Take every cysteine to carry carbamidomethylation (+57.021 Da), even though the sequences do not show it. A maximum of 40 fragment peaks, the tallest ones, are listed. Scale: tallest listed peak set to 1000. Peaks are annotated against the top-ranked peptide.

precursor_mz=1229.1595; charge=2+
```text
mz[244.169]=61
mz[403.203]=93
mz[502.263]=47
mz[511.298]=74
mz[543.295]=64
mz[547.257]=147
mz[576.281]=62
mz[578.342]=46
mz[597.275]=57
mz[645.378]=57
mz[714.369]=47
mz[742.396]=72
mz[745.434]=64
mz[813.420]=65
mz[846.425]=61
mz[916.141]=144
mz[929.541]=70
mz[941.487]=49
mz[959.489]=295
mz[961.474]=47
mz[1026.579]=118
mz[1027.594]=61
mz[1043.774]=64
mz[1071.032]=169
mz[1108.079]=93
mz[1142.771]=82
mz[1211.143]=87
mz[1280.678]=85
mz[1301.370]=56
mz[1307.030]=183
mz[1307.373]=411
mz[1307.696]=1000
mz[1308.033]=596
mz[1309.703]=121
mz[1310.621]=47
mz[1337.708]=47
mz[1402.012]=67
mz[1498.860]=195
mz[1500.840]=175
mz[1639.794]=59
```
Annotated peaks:
244.169 y2
745.434 y7
929.541 y9
1026.579 y10
1498.860 y14
959.489 b10
941.487 b10-H2O
Rank 1: IAAFADAAVEPIDFPIAPAYAVPK, tentative

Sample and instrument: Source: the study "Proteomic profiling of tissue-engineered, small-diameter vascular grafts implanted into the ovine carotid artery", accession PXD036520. This one is from Ovis aries. Proteomic profiling of biodegradable small-diameter tissue-engineered vascular grafts explanted from the sheep carotid artery after long-term implantation, to find molecular signatures of graft remodelling or failure. Grafts are compared with intact contralateral carotid arteries from the same animals. Protease: trypsin. For these measurements the instrument was timsTOF Pro.